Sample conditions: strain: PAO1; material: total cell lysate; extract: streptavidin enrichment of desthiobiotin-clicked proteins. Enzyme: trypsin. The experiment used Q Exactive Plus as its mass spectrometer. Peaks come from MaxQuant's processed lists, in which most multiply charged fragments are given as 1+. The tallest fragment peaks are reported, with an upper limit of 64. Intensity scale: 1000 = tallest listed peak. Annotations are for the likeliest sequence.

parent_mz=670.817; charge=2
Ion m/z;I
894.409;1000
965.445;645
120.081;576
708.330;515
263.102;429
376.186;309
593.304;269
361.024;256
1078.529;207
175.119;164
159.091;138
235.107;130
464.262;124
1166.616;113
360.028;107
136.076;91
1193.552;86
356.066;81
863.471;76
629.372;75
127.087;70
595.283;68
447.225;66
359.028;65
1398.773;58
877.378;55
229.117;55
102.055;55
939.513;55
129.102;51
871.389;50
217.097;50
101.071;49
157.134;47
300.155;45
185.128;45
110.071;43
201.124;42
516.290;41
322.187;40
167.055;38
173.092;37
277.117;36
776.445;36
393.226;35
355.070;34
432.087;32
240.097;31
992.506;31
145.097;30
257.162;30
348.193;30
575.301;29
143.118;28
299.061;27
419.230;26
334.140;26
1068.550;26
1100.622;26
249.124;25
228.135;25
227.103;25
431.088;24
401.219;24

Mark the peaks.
[(175.119, "y1"), (322.187, "y2"), (393.226, "y3"), (464.262, "y4"), (593.304, "y5"), (708.330, "y6"), (894.409, "y7"), (965.445, "y8"), (1078.529, "y9"), (1193.552, "y10"), (263.102, "b2"), (376.186, "b3"), (447.225, "b4"), (877.378, "b7"), (235.107, "a2"), (348.193, "a3"), (419.230, "a4"), (157.134, "int. LA-28"), (185.128, "int. LA"), (201.124, "int. DL-28"), (229.117, "int. DL"), (300.155, "int. DLA"), (102.055, "imm. E"), (120.081, "imm. F"), (159.091, "imm. W")]

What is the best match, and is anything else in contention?
- FDLAWDEAAFR (confidence 0.99)

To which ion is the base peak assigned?
m/z 894.409 is assigned as y7, that is, the last 7 residues (WDEAAFR), charge 1+.

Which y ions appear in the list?
y1, y2, y3, y4, y5, y6, y7, y8, y9 and y10.

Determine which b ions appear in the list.
b2, b3, b4 and b7.